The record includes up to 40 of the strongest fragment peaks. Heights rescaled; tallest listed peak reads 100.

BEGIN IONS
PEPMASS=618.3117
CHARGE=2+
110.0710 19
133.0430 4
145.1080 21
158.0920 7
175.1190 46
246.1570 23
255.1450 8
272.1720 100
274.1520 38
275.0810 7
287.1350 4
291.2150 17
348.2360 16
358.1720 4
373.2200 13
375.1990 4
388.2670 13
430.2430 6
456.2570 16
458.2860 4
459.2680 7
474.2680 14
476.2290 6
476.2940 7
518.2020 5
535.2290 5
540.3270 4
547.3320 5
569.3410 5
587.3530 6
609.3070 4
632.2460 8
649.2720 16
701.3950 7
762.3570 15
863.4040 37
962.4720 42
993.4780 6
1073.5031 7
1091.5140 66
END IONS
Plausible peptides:
  [iTRAQ4plex]-EVTINC[Carbamidomethyl]AER 0.99
Molecular formula: C47[13C]3H86N15[15N]O18S | Mass error: -0.7 ppm | Protein's organism: Mus musculus | Precursor neutral mass: 1234.609 Da | Order not shown by the fragments: A7-E8
Peak annotations:
- imm(C(cam)), 133.0430
- tag ion, 145.1080
- y1-NH3, 158.0920
- y1, 175.1190
- a1, 246.1570
- b1, 274.1520
- int NC[Carbamidomethyl], 275.0810
- y2-NH3, 287.1350
- y3-NH3, 358.1720
- b2, 373.2200
- y3, 375.1990
- b3-H2O, 456.2570
- b3, 474.2680
- y4-NH3, 518.2020
- y4, 535.2290
- b4-H2O, 569.3410
- b4, 587.3530
- p-H2O++, 609.3070
- y5-NH3, 632.2460
- y5, 649.2720
- b5, 701.3950
- y6, 762.3570
- y7, 863.4040
- y8, 962.4720

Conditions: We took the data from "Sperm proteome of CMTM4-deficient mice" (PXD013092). Biological source: Mus musculus. Experimental condition: material: sperm; itraq mix: Cmtm4 knockout and wild type. The protein sample was treated with trypsin for digestion. The peptides were measured on Q Exactive.